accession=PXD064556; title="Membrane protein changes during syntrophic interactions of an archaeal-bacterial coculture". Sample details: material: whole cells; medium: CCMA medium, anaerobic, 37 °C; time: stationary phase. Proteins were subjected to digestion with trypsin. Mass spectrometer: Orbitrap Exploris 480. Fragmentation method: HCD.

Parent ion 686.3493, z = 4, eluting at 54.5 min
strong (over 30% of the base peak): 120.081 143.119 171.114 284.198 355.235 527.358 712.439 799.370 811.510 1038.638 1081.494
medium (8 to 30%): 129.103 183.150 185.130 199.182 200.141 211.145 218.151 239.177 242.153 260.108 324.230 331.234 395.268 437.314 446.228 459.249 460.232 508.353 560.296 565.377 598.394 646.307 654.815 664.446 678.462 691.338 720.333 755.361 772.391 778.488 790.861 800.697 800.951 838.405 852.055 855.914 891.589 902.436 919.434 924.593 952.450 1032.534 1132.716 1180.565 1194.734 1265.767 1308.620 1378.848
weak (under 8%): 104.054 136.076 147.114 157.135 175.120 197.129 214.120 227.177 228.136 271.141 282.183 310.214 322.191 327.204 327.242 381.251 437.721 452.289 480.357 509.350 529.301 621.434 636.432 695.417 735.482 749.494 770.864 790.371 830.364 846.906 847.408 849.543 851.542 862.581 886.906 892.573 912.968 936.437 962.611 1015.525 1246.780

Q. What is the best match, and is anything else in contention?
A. SDKVVENFLIGTMQVENFMTHFR (prob. 0.90)

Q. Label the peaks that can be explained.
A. y1 = 175.120; y2 = 322.191; y3 = 459.249; y4 = 560.296; y5 = 691.338; y6 = 838.405; y7 = 952.450; y8 = 1081.494; y9 = 1180.565; y10 = 1308.620; y10++ = 654.815; y11++ = 720.333; y12++ = 770.864; y13++ = 799.370; y14++ = 855.914; b5 = 529.301; b7 = 772.391; b8++ = 460.232; b9 = 1032.534; y10-NH3++ = 646.307; y13-H2O++ = 790.371; y13-NH3++ = 790.861; y14-H2O++ = 846.906; y14-NH3++ = 847.408; b7-NH3 = 755.361; b8-NH3 = 902.436; b9-NH3 = 1015.525; int(KVV) = 327.242; immonium M = 104.054; immonium F = 120.081
Probable co-eluting peptide: GILAPILLAGVNLVNAPVIAK (3+), giving y1 = 147.114; b2 = 171.114; y2 = 218.151; b3 = 284.198; y3 = 331.234; b4 = 355.235; b5 = 452.289; y5 = 527.358; b6 = 565.377; y6 = 598.394; b7 = 678.462; y7 = 712.439; y8 = 811.510; b9 = 862.581; y9 = 924.593; y10 = 1038.638; b12 = 1132.716; y12 = 1194.734; y13 = 1265.767; y14 = 1378.848